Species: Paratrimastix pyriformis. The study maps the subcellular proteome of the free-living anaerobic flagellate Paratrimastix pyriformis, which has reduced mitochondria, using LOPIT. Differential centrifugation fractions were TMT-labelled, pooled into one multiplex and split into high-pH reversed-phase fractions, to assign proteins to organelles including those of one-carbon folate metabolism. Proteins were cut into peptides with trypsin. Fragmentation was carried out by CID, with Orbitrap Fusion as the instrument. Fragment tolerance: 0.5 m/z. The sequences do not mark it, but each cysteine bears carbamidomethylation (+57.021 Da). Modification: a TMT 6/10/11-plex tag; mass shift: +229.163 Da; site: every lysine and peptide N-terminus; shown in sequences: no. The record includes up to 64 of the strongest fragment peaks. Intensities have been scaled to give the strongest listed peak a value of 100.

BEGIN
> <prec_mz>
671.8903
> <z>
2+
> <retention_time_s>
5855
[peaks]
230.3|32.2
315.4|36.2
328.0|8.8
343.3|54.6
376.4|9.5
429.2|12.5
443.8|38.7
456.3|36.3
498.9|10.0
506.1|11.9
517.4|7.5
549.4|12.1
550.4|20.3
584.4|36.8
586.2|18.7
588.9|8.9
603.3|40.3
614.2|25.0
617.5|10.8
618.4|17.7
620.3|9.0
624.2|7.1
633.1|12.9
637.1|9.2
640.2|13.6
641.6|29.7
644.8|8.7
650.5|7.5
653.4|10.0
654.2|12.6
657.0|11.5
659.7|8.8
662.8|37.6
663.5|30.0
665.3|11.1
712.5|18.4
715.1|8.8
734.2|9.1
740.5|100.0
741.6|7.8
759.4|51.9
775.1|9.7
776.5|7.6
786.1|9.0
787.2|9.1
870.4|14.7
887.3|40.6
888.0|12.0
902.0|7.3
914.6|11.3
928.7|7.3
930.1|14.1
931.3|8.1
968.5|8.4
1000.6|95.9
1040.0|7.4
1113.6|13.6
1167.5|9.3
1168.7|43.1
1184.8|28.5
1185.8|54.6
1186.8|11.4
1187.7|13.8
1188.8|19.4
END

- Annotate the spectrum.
  y5: 603.3
y7: 759.4
y8: 887.3
y9: 1000.6
b1: 343.3
b2: 456.3
b3: 584.4
b4: 641.6
b5: 740.5
b7: 968.5
b9: 1168.7
y8-NH3: 870.4
a1: 315.4
a5: 712.5
prec-H2O^2: 662.8
b5 iso1: 741.6

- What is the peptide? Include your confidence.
  ILQGVPMAER (almost certain)

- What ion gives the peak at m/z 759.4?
  The peak at m/z 759.4 is assigned to y7, which represents the last 7 residues (GVPMAER), charge 1+.